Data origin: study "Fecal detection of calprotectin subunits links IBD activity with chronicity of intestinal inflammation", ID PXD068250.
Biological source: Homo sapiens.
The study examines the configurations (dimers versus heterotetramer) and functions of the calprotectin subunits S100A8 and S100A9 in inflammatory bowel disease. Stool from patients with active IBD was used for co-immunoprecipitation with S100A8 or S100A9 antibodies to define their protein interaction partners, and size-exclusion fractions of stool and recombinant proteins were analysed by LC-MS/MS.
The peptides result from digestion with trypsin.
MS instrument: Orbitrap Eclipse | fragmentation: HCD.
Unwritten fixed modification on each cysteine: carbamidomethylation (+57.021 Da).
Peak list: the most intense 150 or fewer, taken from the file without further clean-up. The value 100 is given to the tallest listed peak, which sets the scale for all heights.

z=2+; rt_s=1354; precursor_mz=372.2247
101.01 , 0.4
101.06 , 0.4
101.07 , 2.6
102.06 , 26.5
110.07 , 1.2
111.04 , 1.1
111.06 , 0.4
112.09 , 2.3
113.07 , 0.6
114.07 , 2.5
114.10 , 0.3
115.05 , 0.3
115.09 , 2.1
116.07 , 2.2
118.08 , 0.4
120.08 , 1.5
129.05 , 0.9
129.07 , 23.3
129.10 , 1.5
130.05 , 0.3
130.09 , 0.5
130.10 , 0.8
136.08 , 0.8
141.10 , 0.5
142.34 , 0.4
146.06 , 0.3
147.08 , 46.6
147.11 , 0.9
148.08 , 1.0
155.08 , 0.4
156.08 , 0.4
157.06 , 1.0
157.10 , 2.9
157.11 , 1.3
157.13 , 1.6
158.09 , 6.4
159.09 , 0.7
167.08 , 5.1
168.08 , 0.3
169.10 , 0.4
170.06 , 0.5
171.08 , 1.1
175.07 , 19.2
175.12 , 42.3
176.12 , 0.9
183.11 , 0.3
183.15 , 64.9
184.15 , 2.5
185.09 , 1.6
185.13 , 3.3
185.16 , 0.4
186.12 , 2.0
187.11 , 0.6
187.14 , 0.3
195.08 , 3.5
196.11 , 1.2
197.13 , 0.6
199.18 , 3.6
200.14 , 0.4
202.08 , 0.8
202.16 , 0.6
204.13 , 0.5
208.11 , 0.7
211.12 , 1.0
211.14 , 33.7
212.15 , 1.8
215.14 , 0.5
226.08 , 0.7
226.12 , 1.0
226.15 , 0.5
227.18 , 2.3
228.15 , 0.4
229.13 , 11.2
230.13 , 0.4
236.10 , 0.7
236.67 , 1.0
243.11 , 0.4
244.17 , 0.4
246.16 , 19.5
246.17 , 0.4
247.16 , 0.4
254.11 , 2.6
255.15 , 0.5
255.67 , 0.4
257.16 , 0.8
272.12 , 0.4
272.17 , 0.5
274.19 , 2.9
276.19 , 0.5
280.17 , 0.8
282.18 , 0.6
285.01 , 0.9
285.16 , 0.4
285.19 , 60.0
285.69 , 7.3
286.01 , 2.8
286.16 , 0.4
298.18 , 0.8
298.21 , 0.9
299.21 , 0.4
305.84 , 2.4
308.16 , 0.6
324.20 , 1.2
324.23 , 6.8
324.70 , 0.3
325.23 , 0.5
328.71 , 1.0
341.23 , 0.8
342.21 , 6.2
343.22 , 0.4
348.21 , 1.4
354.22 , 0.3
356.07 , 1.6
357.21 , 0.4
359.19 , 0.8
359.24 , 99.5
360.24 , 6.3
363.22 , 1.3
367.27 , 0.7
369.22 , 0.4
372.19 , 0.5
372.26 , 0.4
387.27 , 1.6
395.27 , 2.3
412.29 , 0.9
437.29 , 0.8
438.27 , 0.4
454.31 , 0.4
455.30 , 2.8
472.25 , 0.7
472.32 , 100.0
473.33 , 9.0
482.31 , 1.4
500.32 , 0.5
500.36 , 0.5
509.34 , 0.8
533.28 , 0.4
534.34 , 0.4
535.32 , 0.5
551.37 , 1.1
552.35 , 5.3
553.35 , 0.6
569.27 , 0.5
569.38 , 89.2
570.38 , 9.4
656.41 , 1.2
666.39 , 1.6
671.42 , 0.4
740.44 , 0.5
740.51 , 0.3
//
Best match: SSPLIAR
Confidence: 99%
Competing matches: n/a
Modifications: none | Matched intensity: 84% | Order not fixed by the main ion series: none
Peak labels: [(472.32, "y4+"), (359.24, "y3+"), (569.38, "y5+"), (183.15, "internal-PL-CO"), (285.19, "y5++"), (147.08, "a2+"), (175.12, "y1+"), (211.14, "internal-PL"), (246.16, "y2+"), (175.07, "b2+"), (229.13, "y2-NH3+"), (570.38, "y5+ isotope"), (473.33, "y4+ isotope"), (285.69, "y5++ isotope"), (324.23, "internal-PLI"), (158.09, "y1-NH3+"), (360.24, "y3+ isotope"), (342.21, "y3-NH3+"), (552.35, "y5-NH3+"), (167.08, "internal-SP-H2O"), (199.18, "internal-LI-CO"), (185.13, "internal-IA"), (157.10, "internal-SP-CO"), (455.30, "y4-NH3+"), (254.11, "b3-H2O+"), (184.15, "internal-PL-CO isotope"), (112.09, "Imm-R-NH3"), (227.18, "internal-LI"), (395.27, "internal-PLIA"), (212.15, "internal-PL isotope"), (157.13, "internal-IA-CO"), (185.09, "internal-SP"), (363.22, "p-H2O++"), (157.11, "y1-H2O+"), (656.41, "y6+"), (148.08, "a2+ isotope"), (236.67, "y4++"), (328.71, "y6++"), (157.06, "b2-H2O+"), (298.21, "internal-LIA"), (176.12, "y1+ isotope"), (341.23, "y3-H2O+"), (298.18, "internal-SPL"), (280.17, "internal-SPL-H2O"), (553.35, "y5-NH3+ isotope"), (325.23, "internal-PLI isotope"), (454.31, "y4-H2O+"), (247.16, "y2+ isotope"), (343.22, "y3-NH3+ isotope"), (228.15, "y2-H2O+"), (230.13, "y2-NH3+ isotope"), (272.12, "b3+")]